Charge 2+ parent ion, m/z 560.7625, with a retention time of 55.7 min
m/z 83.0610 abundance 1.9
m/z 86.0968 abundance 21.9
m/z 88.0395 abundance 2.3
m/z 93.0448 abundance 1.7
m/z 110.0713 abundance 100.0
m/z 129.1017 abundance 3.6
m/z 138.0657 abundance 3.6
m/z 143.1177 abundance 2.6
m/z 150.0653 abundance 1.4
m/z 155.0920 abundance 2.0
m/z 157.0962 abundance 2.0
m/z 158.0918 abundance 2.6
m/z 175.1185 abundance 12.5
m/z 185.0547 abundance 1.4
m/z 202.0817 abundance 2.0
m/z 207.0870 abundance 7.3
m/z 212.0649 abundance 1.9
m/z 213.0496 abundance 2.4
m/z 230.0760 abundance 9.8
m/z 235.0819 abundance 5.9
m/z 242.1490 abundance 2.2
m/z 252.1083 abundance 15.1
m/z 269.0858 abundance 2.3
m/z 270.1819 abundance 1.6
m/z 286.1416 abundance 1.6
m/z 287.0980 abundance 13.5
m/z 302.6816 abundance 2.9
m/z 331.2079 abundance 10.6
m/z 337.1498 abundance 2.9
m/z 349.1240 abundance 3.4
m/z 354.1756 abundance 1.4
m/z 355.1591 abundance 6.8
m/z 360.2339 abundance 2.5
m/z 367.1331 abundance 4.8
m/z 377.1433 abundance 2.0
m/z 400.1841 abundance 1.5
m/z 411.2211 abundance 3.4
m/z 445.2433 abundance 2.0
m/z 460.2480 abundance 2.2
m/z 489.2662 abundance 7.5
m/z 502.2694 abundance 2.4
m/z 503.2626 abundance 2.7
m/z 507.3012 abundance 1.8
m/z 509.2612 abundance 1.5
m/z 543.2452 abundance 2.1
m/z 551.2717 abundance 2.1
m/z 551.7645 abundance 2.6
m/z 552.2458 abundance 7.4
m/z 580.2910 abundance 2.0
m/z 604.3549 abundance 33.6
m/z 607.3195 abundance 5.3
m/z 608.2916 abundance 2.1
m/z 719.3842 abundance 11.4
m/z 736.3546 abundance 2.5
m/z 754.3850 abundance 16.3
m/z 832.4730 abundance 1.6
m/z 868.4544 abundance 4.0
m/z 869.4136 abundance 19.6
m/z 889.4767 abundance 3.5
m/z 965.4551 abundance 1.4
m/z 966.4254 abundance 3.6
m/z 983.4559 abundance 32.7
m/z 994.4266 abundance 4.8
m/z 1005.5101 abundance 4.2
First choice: HNDFFEGVR
Assignment confidence: firm, 99%
PTMs: none | Chemical formula: C50H69N15O15 | Calculated monoisotopic mass: 1119.5098 Da | Precursor error: +0.6 ppm | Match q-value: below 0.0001 | Protein match: 3-hydroxyisobutyryl-CoA hydrolase (BATR1942_02830, A0ABN3Z7M7) | Position in protein: 308-316 | Order not shown by the fragments: G7-V8
Ion assignments: 88.0395 immonium D; 110.0713 immonium H; 129.1017 internal GV-CO; 157.0962 internal GV; 158.0918 y1-NH3; 175.1185 y1; 235.0819 b2-NH3; 252.1083 b2; 286.1416 internal EGV; 331.2079 y3; 349.1240 b3-H2O; 367.1331 b3; 377.1433 internal NDF; 460.2480 y4; 552.2458 precursor-NH3++; 607.3195 y5; 754.3850 y6; 869.4136 y7; 966.4254 y8-NH3; 983.4559 y8
Another precursor seems to contribute: DNGIDPFGKR, charge 2, m/z 559.78; its peaks: 230.0760 b2; 287.0980 b3; 360.2339 y3; 400.1841 b4; 507.3012 y4; 604.3549 y5; 719.3842 y6

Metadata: Biological source: Bacillus atrophaeus ATCC 9372. Sample conditions: strain: ATCC 9372; material: spores; extract: SDS-PAGE single band, trypsin digest. For digestion, trypsin was used. MS instrument: Q Exactive HF.